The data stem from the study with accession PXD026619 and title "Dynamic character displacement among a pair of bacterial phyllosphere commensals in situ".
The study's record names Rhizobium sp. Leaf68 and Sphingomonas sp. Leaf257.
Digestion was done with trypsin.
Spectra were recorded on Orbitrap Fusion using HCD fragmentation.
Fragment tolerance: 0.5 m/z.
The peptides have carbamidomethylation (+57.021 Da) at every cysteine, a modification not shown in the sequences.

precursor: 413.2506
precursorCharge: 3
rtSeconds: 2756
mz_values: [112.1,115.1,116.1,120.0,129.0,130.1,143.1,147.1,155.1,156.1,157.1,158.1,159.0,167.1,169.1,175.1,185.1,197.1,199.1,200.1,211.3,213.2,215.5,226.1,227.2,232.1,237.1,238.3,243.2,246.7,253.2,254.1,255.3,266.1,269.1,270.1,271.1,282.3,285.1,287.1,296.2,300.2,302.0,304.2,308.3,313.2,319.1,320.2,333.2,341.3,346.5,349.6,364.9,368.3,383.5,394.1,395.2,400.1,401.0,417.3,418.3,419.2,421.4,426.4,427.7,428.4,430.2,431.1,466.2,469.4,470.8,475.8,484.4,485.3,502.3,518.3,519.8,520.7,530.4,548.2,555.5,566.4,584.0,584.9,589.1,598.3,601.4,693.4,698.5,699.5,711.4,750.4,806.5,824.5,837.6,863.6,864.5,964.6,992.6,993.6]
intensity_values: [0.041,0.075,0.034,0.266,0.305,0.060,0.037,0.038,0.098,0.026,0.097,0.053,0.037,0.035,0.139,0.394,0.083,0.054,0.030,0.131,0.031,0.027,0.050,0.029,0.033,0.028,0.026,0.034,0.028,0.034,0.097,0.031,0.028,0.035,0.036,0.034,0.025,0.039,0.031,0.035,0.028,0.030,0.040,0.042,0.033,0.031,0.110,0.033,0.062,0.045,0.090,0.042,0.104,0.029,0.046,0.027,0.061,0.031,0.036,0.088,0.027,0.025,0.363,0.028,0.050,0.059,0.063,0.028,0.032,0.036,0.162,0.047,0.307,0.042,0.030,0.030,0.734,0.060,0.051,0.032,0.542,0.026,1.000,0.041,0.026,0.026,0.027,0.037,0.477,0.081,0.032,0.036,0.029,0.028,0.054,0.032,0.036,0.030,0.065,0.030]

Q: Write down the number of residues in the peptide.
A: Number of residues: 12.

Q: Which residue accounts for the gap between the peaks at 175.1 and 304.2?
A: With a residue mass of 129.0, glutamate (E) matches the gap of 129.1.

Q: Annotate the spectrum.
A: 175.1 [y1]; 304.2 [y2]; 417.3 [y3]; 530.4 [y4]; 601.4 [y5]; 698.5 [y6]; 427.7 [y7^2]; 484.4 [y8^2]; 519.8 [y9^2]; 555.5 [y10^2]; 584.0 [y11^2]; 129.0 [b2]; 200.1 [b3]; 319.1 [b7^2]; 157.1 [y1-H2O]; 253.2 [b4-H2O]; 364.9 [y10-H2O^3 or y10-NH3^3]; 418.3 [y3 M+1]; 699.5 [y6 M+1]

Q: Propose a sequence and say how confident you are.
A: AGAALRPAILER (confidence 99%)

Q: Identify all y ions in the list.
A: y1, y2, y3, y4, y5, y6, y7, y8, y9, y10 and y11.

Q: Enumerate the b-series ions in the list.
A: b2, b3 and b7.

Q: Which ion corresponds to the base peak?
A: Assignment for m/z 584.0: y11^2, i.e. the last 11 residues (GAALRPAILER), charge 2+.

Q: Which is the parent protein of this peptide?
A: Exodeoxyribonuclease 7 large subunit (xseA, A0A7Y7QZ21, Sphingomonas sanguinis), residues 363 to 374.